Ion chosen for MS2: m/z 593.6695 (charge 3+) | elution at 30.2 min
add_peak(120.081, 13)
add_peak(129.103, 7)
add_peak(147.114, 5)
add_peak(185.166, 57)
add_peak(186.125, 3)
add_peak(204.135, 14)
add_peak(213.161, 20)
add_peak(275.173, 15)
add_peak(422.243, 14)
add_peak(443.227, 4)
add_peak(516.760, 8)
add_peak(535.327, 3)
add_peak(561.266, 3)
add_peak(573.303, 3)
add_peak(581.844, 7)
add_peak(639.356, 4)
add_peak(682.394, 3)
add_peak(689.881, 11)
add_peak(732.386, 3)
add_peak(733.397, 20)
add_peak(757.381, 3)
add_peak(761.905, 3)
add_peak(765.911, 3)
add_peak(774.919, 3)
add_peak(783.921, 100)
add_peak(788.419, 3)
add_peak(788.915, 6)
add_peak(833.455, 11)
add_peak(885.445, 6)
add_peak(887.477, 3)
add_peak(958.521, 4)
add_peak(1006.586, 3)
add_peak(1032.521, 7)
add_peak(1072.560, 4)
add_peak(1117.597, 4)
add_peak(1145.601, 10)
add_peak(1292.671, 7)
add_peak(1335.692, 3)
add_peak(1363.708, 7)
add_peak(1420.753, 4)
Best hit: LVTSTDRPVQFIFAGK (confidence 99%)
PTMs: none | Formula: C82H131N21O23 | Calculated monoisotopic mass: 1777.9727 Da | Precursor mass error: +7.9 ppm | Cleavages seen: 13 of 15 | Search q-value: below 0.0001 | From protein: glycogen phosphorylase (DVU_2349, Q729K1) | Protein positions: 526-541 | Neutral mass: 1777.987 Da | Residues the ladder does not order: P8-Q10
Explained peaks:
783.921	y14++
185.166	a2+
733.397	y13++
213.161	b2+
275.173	y3+
422.243	y4+
204.135	y2+
120.081	imm. F
833.455	y15++
689.881	y12++
129.103	y1-H2O+
581.844	y10++
147.114	y1+
639.356	y11++
682.394	y6+
186.125	y2-H2O+
535.327	y5+
1006.586	y9+
774.919	y14-H2O++

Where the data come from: The study covers Nitratidesulfovibrio vulgaris str. Hildenborough and Methanococcus maripaludis S2. The sample: material: whole cells; medium: CCMA medium, anaerobic, 37 °C; time: stationary phase. Proteolytic enzyme: trypsin. Fragmentation was carried out by HCD, with Orbitrap Exploris 480 as the instrument.